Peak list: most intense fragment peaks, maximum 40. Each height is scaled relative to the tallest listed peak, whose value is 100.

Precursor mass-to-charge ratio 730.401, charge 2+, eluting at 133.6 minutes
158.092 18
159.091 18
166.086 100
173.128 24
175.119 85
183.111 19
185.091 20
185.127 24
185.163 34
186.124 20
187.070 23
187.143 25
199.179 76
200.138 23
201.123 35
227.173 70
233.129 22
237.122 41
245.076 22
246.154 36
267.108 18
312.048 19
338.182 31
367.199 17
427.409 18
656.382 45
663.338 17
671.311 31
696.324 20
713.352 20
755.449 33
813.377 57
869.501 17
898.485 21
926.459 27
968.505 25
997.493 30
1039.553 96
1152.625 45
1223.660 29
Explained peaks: 166.086 (y1); 237.122 (y2); 227.173 (b2); 968.505 (b9); 1039.553 (b10); 1152.625 (b11); 1223.660 (b12); 199.179 (a2)
Call: LILSGFHEAALAAF, probability 85%
Modified residues: none
Bonds covered: 6 of 13
Source protein: Ferredoxin--NADP reductase 2 (Rmet_2452, Q1LKJ7)
Protein's organism: Cupriavidus metallidurans

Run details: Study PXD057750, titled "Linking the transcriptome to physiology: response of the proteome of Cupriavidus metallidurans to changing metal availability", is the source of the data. Sample organism: Cupriavidus metallidurans CH34. The protease here was trypsin. Fragmentation was carried out by HCD, with Orbitrap Exploris 480 as the instrument.